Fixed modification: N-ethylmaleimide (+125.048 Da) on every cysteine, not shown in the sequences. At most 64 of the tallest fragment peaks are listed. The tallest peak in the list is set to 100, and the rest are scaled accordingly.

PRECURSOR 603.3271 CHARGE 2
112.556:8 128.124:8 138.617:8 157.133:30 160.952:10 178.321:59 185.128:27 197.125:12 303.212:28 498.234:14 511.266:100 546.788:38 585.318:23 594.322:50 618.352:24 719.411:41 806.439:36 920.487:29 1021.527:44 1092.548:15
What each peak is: a2+ 157.13, b2+ 185.13, y2+ 303.21, y9++ 511.27, y10++ 546.79, p-H2O++ 594.32, y5+ 618.35, y6+ 719.41, y7+ 806.44, y8+ 920.49, y9+ 1021.53, y10+ 1092.55
Putative IDs:
#1 LATNSTSLDRK - secure
Calculated monoisotopic mass: 1204.6412 Da; Precursor error: -1.3 ppm; Cleavages seen: 7 of 10; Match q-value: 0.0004; Order not shown by the fragments: S7-D9, R10-K11

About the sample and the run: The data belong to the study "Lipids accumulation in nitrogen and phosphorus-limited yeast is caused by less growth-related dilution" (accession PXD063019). Species listed for the study: Yarrowia lipolytica and Rhodotorula toruloides. Cryomilled cells lysed in SDS, reduced, NEM-alkylated, methanol-chloroform precipitated, UPS2 spiked, LysC/trypsin digested, medium-pH reverse-phase fractionated into 24 fractions; label-free DDA on nLC-1200 with Orbitrap Fusion Lumos, 90-min gradient. The sample: strain: IFO0880; material: cells; method: label-free data-dependent acquisition, Orbitrap Fusion Lumos. Peptides were generated by digestion with trypsin. How were the ions fragmented? By HCD.